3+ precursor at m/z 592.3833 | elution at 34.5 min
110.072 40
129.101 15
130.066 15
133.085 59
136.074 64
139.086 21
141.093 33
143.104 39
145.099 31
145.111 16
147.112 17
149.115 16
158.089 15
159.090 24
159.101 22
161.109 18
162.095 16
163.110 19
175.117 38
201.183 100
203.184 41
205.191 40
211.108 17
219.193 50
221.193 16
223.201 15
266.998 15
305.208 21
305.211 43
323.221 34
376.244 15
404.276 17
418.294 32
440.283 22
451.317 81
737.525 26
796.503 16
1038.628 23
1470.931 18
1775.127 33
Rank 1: (itraq8)-K(itraq8)IEALLNLPR
Est. probability: 0.90
PTMs: an iTRAQ 8-plex tag on the N-terminus and an iTRAQ 8-plex tag on K1
Calculated monoisotopic mass: 1774.1290 Da
Matched intensity: 15%
Bond coverage: 3 of 9
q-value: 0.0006
Species: Felis catus
Neutral mass: 1774.128 Da
Order not shown by the fragments: I2-E3, A4-P9
Ion assignments:
175.117 → y1+
305.211 → tag ion
737.525 → b1+
796.503 → y7+
1038.628 → y9+
1775.127 → precursor+

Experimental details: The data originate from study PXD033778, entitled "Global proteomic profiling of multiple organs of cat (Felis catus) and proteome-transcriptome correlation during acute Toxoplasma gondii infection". Sample organism: Felis catus. Sample conditions: time: 7 days post-infection. The protease here was trypsin. Instrument for these spectra: TripleTOF 5600.